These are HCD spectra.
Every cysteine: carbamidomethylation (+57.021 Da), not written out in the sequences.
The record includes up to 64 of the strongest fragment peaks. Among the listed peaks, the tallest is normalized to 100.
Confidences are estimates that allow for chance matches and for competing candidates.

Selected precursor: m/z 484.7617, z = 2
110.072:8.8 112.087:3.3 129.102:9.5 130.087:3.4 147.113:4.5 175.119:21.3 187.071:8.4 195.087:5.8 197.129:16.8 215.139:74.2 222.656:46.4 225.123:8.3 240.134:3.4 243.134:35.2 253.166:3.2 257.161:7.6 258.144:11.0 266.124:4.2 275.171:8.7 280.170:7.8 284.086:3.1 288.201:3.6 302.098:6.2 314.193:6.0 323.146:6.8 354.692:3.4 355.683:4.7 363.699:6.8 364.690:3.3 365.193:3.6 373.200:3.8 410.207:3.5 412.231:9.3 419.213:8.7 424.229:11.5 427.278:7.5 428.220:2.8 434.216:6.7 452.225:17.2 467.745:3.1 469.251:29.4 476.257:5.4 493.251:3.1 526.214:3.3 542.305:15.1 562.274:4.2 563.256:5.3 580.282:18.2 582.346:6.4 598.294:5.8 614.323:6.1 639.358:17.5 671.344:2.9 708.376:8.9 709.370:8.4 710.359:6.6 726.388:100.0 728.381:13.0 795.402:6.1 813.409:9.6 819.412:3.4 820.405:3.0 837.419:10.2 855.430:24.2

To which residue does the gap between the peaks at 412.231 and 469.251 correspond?
The gap equals 57.020 and corresponds to glycine (G), which has a residue mass of 57.021.

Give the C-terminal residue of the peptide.
Lysine, i.e. K.

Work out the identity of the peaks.
147.113: y1 +K, 275.171: y2 +Q, 412.231: y3 +H, 469.251: y4 +G, 639.358: y6 +GL, 726.388: y7 +S, 363.699: y7^2, 855.430: y8 +E, 428.220: y8^2, 243.134: b2 +LE, 129.102: y1-H2O, 130.087: y1-NH3, 257.161: y2-H2O, 258.144: y2-NH3, 452.225: y4-NH3, 708.376: y7-H2O, 709.370: y7-NH3, 354.692: y7-H2O^2, 837.419: y8-H2O, 419.213: y8-H2O^2, 225.123: b2-H2O, 215.139: a2, 195.087: int(GH), 266.124: int(HQ), 323.146: int(GHQ), 365.193: int(GLGH), 110.072: immonium H

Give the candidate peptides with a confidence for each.
LESGLGHQK
Reliability: 0.99